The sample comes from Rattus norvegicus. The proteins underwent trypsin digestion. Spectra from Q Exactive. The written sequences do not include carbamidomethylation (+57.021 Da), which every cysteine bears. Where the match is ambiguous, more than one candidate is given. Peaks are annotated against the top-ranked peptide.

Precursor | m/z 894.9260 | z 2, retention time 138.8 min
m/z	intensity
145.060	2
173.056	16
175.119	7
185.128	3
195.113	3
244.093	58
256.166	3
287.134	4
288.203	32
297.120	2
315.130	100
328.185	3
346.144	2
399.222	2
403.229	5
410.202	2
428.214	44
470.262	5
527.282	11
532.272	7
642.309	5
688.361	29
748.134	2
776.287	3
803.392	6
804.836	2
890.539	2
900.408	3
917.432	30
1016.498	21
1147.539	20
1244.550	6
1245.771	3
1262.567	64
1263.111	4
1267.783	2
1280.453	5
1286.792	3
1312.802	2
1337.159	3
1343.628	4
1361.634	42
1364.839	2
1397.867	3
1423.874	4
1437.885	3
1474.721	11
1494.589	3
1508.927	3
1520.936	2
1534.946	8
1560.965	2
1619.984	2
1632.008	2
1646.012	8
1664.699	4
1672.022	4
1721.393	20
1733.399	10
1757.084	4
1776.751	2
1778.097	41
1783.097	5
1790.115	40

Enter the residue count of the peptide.
16 residues long.

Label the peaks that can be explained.
175.119 y1 +R | 288.203 y2 +L | 403.229 y3 +D | 532.272 y4 +E | 688.361 y6 +GV | 803.392 y7 +D | 917.432 y8 +N | 1016.498 y9 +V | 1147.539 y10 +M | 1262.567 y11 +D | 1361.634 y12 +V | 1474.721 y13 +L | 173.056 b1 +[Carbamyl]-E | 244.093 b2 +A | 315.130 b3 +A | 428.214 b4 +L | 527.282 b5 +V | 642.309 b6 +D | 900.408 y8-17 | 1244.550 y11-18 | 1343.628 y12-18 | 297.120 b3-18 | 410.202 b4-18 | 145.060 a1 | 287.134 a3 | 185.128 internal-AL | 256.166 internal-AAL | 328.185 internal-LVD | 346.144 internal-VDM | 399.222 internal-ALVD

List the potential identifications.
[Carbamyl]-EAALVDMVNDGVEDLR [0.90]

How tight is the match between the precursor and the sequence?
The error is +0.8 ppm relative to the theoretical m/z of 894.9253.